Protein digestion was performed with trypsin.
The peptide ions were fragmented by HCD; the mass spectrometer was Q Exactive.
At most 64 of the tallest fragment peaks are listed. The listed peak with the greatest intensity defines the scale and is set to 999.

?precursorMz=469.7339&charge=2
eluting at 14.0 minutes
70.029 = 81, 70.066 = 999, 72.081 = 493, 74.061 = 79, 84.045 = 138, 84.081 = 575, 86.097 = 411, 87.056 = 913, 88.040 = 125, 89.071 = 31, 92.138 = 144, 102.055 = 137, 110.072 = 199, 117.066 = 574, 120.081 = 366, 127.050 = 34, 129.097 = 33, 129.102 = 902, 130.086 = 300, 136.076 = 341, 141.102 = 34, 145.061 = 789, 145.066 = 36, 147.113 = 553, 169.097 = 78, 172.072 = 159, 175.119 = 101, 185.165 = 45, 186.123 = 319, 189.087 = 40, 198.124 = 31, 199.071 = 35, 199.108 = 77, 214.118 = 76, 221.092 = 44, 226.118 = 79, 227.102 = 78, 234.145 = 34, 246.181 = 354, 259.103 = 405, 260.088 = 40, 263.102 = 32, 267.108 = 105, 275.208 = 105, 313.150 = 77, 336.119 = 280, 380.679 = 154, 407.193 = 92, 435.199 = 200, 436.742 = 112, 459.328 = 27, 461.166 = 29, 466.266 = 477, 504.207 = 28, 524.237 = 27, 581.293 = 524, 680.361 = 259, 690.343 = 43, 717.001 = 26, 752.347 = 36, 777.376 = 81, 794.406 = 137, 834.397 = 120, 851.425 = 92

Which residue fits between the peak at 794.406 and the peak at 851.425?
The step is 57.019; glycine (G) has residue mass 57.021 and matches it.

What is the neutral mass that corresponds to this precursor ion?
It comes to 937.453 Da, via (m/z − 1.00728) × 2.

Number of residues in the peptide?
Residue count: 9.

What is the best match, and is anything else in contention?
SGNVDGYVK (very strong, 99%)

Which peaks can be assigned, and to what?
  72.08 Imm-V
  84.08 Imm-K-NH3
  87.06 Imm-N
  88.04 Imm-D
  117.07 a2
  127.05 b2-H2O
  129.10 y1-H2O
  130.09 y1-NH3
  136.08 Imm-Y
  145.06 b2
  147.11 y1
  172.07 internal GN
  186.12 internal NV-CO
  214.12 internal NV
  221.09 internal GY
  246.18 y2
  259.10 b3
  336.12 internal DGY
  466.27 y4
  581.29 y5
  680.36 y6
  777.38 y7-NH3
  794.41 y7
  834.40 y8-NH3
  851.43 y8